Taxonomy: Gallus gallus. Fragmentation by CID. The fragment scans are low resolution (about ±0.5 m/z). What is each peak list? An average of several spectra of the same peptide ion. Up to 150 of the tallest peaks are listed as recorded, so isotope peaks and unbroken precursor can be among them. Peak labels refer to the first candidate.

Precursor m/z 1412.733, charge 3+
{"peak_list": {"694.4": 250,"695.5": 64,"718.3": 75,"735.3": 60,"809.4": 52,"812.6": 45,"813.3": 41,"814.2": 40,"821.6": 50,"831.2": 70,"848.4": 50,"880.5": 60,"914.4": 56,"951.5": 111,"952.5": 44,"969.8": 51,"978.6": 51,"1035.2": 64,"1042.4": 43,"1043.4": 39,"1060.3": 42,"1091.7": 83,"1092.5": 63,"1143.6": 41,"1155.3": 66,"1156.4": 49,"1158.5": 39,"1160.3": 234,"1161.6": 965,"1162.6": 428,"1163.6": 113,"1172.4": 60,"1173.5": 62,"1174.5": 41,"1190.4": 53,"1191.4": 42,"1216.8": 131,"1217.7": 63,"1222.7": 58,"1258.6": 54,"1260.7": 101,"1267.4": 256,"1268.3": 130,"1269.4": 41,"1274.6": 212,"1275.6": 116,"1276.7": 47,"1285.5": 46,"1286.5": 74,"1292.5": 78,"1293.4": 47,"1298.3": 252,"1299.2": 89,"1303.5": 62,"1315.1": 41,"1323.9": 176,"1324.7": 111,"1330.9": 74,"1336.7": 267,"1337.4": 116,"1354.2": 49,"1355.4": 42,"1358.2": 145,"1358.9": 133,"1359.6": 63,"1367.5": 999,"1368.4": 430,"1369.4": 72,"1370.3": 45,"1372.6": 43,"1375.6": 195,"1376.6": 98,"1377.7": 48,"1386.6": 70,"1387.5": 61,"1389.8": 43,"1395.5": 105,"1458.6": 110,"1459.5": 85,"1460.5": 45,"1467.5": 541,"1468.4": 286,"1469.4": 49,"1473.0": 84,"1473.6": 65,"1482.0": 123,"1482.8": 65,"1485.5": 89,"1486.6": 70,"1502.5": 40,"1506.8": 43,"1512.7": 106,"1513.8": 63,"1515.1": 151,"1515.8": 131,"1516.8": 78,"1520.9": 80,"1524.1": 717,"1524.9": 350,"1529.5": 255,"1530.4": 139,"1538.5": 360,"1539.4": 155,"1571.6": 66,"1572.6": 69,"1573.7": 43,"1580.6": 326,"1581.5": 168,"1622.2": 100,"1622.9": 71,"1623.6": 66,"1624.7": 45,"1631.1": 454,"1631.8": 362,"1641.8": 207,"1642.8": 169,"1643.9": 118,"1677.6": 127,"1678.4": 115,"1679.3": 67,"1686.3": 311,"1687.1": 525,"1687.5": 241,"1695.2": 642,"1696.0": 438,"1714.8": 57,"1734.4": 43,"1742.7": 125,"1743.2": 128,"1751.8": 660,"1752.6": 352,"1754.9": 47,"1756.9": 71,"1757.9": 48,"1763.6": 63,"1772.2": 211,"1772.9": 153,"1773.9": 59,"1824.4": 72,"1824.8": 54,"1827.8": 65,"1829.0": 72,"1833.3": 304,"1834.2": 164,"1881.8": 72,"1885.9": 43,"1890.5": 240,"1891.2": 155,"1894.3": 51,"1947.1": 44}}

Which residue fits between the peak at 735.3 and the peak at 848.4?
Difference 113.1, in line with leucine or isoleucine (L/I) (residue mass 113.1).

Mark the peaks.
694.4 y6, 809.4 y7, 880.5 y8, 951.5 y9, 1161.6 y11, 1274.6 y12, 1375.6 y13, 1512.7 y14, 1641.8 y15, 1756.9 y16, 1827.8 y17, 1035.2 y19++, 1091.7 y20++, 1160.3 y21++, 1216.8 y22++, 1267.4 y23++, 1323.9 y24++, 1367.5 y25++, 1467.5 y27++, 1524.1 y28++, 1580.6 y29++, 1631.1 y30++, 1695.2 y31++, 1751.8 y32++, 1833.3 y33++, 1890.5 y34++, 1260.7 y34+++, 1336.7 y36+++, 735.3 b6, 848.4 b7, 1482.0 b26++, 1538.5 b27++, 1772.2 b32++, 718.3 b6-NH3, 1473.0 b26-H2O++, 1529.5 b27-H2O++, 1298.3 b23++ or y35+++, 695.5 y6 M+1, 952.5 y9 M+1, 1162.6 y11 M+1, 1275.6 y12 M+1, 1376.6 y13 M+1, 1513.8 y14 M+1, 1642.8 y15 M+1, 1757.9 y16 M+1, 1829.0 y17 M+1

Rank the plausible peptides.
NDDLNYIQTLLTVSLTLHLLQADEHTLPIAADLMTSSR (0.99)